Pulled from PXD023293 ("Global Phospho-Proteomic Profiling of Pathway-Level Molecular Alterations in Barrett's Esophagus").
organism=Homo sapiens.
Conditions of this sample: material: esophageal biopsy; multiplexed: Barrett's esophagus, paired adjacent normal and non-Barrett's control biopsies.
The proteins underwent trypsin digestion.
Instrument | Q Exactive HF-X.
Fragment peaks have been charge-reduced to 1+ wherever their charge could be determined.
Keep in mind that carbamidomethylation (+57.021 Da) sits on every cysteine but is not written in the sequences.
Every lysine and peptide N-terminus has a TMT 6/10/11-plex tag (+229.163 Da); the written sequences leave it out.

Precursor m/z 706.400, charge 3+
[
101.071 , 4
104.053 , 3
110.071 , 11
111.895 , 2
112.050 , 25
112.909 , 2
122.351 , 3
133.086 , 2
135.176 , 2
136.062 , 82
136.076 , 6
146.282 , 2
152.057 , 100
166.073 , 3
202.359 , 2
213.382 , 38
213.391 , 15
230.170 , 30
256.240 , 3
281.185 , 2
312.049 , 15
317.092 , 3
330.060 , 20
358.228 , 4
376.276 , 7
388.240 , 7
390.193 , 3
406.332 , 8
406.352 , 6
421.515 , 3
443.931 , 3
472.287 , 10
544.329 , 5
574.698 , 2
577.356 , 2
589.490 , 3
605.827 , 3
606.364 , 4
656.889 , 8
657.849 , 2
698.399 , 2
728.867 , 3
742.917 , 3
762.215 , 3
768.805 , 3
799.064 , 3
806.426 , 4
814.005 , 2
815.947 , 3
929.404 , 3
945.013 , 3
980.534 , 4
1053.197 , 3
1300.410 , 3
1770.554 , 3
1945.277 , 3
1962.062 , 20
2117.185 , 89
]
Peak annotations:
y1+ 376.28
y3+ 606.36
y10++ 815.95
b2+ 388.24
b4+ 544.33
b6+ 806.43
prec+ 2117.19
immonium Q 101.07
immonium Y 136.08
cleaved tag 230.17
Proposed sequence: SAVGFDYQGKTEK
P(correct): 0.90
Not ruled out: none
Elemental formula: C87[13C]12H156N19[15N]3O28
Calculated mass: 2116.1773 Da
Explained intensity: 26%
Cleavages seen: 6 of 12
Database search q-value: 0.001
Organism: Homo sapiens
Order not shown by the fragments: S1-A2, F5-D6, Y7-K10, T11-E12